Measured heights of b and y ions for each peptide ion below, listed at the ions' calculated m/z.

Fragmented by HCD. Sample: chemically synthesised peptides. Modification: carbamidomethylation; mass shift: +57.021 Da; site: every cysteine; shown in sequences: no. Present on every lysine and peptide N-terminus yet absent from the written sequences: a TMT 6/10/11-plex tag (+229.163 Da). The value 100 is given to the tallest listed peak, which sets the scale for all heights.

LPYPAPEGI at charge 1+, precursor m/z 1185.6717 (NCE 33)
318.166 3 y3
343.254 97 b1
415.219 100 y4
440.307 18 b2
486.256 12 y5
583.309 68 y6
603.370 89 b3
700.423 4 b4
746.372 10 y7
771.460 45 b5
843.425 39 y8
997.556 7 b7
1054.577 3 b8

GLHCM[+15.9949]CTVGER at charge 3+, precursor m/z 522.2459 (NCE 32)
175.119 33 y1
269.171 42 b3²⁺
287.192 4 b1
304.162 4 y2
349.186 67 b4²⁺
361.183 38 y3
400.276 56 b2
422.704 27 b5²⁺
434.686 4 y7²⁺
460.251 35 y4
502.719 10 b6²⁺
514.702 31 y8²⁺
537.335 100 b3
553.243 6 b7²⁺
561.299 50 y5
583.231 10 y9²⁺
602.777 4 b8²⁺
631.288 4 b9²⁺
695.809 4 b10²⁺
697.365 8 b4
721.330 77 y6
868.365 21 y7
1028.396 12 y8

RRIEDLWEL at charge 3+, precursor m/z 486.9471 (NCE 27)
132.102 28 y1
261.145 2 y2
392.753 4 b4²⁺
450.267 32 b5²⁺
506.809 23 b6²⁺
599.848 68 b7²⁺
664.370 100 b8²⁺

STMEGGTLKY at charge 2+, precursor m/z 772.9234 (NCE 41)
317.202 84 b1
418.250 100 b2
539.339 88 y2
549.290 65 b3
652.423 31 y3
678.333 91 b4
682.386 13 b9²⁺
735.354 34 b5
753.471 13 y4
792.376 63 b6
867.514 53 y6
893.424 92 b7
996.556 27 y7
1006.508 35 b8
1127.597 16 y8

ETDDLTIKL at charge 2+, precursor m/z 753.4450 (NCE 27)
359.213 34 b1
460.260 10 b2
489.360 33 y2
575.287 61 b3
602.444 18 y3
687.898 100 b8²⁺
690.314 90 b4
703.492 17 y4
803.398 15 b5
816.576 73 y5
904.446 11 b6
931.603 48 y6
1017.530 17 b7
1046.630 8 y7
1147.677 21 y8

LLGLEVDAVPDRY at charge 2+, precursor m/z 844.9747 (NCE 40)
182.081 1 y1
338.182 98 y2
343.254 100 b1
453.209 4 y3
456.338 37 b2
513.360 47 b3
550.262 30 y4
626.444 27 b4
649.330 6 y5
720.367 84 y6
755.486 43 b5
835.394 4 y7
854.555 7 b6
934.463 7 y8
969.582 41 b7
1040.619 15 b8
1063.505 4 y9
1139.687 4 b9
1176.589 1 y10
1233.611 9 y11
1346.695 7 y12
1351.767 1 b11

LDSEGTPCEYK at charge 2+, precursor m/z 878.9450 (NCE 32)
343.254 29 b1
376.276 36 y1
458.281 79 b2
539.339 36 y2
545.313 14 b3
668.382 7 y3
674.356 36 b4
731.377 21 b5
832.425 64 b6
925.465 100 y5
1026.513 7 y6
1083.534 36 y7
1212.577 7 y8
1218.551 21 b9
1299.609 36 y9
1381.614 7 b10
1414.636 21 y10

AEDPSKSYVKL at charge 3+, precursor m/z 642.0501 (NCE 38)
301.207 9 b1
430.250 11 b2
489.360 10 y2
543.813 7 b6²⁺
545.277 100 b3
587.329 4 b7²⁺
588.428 5 y3
668.861 5 b8²⁺
690.437 98 y8²⁺
718.395 5 b9²⁺
747.950 3 y9²⁺
751.492 3 y4
812.472 3 y10²⁺
838.524 4 y5

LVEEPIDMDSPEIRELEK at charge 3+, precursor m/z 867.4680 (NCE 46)
253.163 9 y2²⁺
343.254 100 b1
376.276 28 y1
442.323 45 b2
452.277 1 y5²⁺
505.318 15 y2
508.819 10 y6²⁺
571.365 49 b3
618.402 13 y3
621.866 2 y8²⁺
665.382 10 y9²⁺
700.408 40 b4
747.445 11 y4
797.461 7 b5
903.546 1 y5
910.545 2 b6
927.479 2 b14²⁺
1016.630 3 y6
1025.572 7 b7
1156.612 3 b8
1242.725 1 y8
1271.639 2 b9
1329.758 4 y9

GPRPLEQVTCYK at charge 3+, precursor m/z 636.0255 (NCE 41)
270.676 8 b3²⁺
287.192 15 b1
376.276 100 y1
440.266 39 b6²⁺
504.295 66 b7²⁺
539.339 74 y2
540.346 25 b3
553.830 31 b8²⁺
604.353 24 b9²⁺
684.369 22 b10²⁺
699.370 46 y3
800.417 92 y4
810.443 7 y11²⁺
879.525 29 b6
899.486 15 y5
1007.584 28 b7
1106.652 5 b8
1366.724 7 y9
1367.730 6 b10

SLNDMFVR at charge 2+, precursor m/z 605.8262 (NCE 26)
175.119 47 y1
274.187 3 y2
317.202 8 b1
421.256 3 y3
430.286 7 b2
544.329 4 b3
552.296 93 y4
659.356 100 b4
667.323 2 y5
781.366 6 y6
790.397 29 b5
894.450 9 y7
937.465 37 b6
1036.533 27 b7

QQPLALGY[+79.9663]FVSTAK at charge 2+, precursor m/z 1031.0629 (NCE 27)
358.229 36 b1
376.276 55 y1
447.313 15 y2
486.287 100 b2
548.361 15 y3
635.393 18 y4
696.424 19 b4
734.461 4 y5
767.461 22 b5
880.545 24 b6
881.529 16 y6
1181.581 22 y8
1294.665 15 y9
1365.702 9 y10
1426.733 3 b10
1575.839 27 y12

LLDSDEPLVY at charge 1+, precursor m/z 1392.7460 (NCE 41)
182.081 2 y1
281.150 2 y2
343.254 78 b1
456.338 28 b2
571.365 88 b3
658.397 13 b4
773.424 100 b5
902.467 18 b6
999.520 8 b7
1112.604 2 b8

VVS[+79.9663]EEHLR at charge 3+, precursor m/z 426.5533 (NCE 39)
175.119 83 y1
213.135 66 y3²⁺
277.656 4 y4²⁺
288.203 96 y2
329.239 100 b1
425.262 67 y3
428.307 30 b2
554.305 20 y4
683.347 1 y5